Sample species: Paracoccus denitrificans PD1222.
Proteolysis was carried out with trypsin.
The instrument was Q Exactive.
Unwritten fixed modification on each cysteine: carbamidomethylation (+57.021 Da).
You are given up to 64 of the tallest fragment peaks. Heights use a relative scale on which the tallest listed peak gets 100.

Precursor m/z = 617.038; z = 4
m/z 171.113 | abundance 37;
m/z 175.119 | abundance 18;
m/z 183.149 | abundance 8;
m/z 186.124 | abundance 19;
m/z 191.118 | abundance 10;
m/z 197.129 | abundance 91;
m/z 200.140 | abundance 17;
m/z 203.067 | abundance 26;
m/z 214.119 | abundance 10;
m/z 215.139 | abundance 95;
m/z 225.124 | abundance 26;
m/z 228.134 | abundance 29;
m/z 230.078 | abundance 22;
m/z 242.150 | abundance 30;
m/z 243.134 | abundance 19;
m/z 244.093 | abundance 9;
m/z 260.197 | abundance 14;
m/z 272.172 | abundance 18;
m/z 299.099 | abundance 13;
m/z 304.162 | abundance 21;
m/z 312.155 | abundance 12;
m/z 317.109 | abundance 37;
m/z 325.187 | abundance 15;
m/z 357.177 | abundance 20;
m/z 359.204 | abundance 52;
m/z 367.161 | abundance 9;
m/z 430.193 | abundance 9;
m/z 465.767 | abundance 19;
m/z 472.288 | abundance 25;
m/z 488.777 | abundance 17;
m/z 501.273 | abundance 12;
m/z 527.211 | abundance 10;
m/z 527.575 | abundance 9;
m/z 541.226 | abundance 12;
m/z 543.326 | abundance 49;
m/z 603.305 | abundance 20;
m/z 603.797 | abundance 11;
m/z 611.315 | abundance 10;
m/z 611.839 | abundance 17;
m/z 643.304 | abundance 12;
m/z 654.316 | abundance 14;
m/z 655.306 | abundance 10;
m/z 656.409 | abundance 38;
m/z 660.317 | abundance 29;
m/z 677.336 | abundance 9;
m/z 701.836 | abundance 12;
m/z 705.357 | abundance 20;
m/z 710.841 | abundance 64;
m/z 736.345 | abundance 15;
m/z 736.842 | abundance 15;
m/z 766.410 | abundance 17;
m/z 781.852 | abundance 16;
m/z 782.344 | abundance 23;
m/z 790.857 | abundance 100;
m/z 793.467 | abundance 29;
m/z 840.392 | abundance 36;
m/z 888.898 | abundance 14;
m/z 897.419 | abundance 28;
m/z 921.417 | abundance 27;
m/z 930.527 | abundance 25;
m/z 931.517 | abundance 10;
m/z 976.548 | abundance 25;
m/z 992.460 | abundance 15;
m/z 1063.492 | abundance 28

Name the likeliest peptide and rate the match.
#1 ELSDNLNVCTNCDHHLAISPR 99%

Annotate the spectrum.
- 175.12: y1
- 186.12: NV-CO internal
- 203.07: SD internal
- 214.12: NV internal
- 215.14: a2
- 225.12: b2-H2O
- 228.13: y4-NH3++
- 230.08: DN internal
- 243.13: b2
- 272.17: y2
- 299.10: SDN-H2O internal
- 312.16: b3-H2O
- 317.11: SDN internal
- 359.20: y3
- 430.19: LSDN internal
- 465.77: y8++
- 472.29: y4
- 527.58: y13+++
- 541.23: b5-H2O
- 543.33: y5
- 654.32: b6-H2O
- 656.41: y6
- 660.32: y11++
- 701.84: y12-H2O++
- 710.84: y12++
- 781.85: y13-H2O++
- 782.34: y13-NH3++
- 790.86: y13++
- 793.47: y7
- 840.39: y14++
- 888.90: y15-NH3++
- 897.42: y15++
- 930.53: y8